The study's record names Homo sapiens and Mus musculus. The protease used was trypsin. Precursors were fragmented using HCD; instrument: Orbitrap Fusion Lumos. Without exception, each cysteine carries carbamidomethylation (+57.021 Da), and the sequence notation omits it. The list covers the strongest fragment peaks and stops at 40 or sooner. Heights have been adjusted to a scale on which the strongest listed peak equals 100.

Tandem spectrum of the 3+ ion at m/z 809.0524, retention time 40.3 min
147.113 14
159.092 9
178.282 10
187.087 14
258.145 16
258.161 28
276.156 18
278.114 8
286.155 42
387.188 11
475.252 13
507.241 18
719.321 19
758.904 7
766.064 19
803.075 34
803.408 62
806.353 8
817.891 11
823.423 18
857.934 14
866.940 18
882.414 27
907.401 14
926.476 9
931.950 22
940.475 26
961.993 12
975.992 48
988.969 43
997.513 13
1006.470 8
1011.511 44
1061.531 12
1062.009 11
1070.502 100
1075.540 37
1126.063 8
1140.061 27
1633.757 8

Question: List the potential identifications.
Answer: VWYNVENWRTAVTSPDGSSEK
Posterior probability: 99%

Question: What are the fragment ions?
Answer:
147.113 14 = y1
159.092 9 = imm. W
178.282 10 = none
187.087 14 = none
258.145 16 = y2-H2O
258.161 28 = a2
276.156 18 = y2
278.114 8 = YN internal
286.155 42 = b2
387.188 11 = none
475.252 13 = none
507.241 18 = y5
719.321 19 = y7
758.904 7 = none
766.064 19 = none
803.075 34 = none
803.408 62 = none
806.353 8 = y8
817.891 11 = y15++
823.423 18 = none
857.934 14 = none
866.940 18 = none
882.414 27 = y16++
907.401 14 = y9
926.476 9 = none
931.950 22 = y17++
940.475 26 = none
961.993 12 = none
975.992 48 = none
988.969 43 = y18++
997.513 13 = none
1006.470 8 = y10
1011.511 44 = none
1061.531 12 = none
1062.009 11 = none
1070.502 100 = y19++
1075.540 37 = none
1126.063 8 = none
1140.061 27 = none
1633.757 8 = none

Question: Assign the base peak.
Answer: m/z 1070.502 = y19++; the last 19 residues (YNVENWRTAVTSPDGSSEK), charge 2+.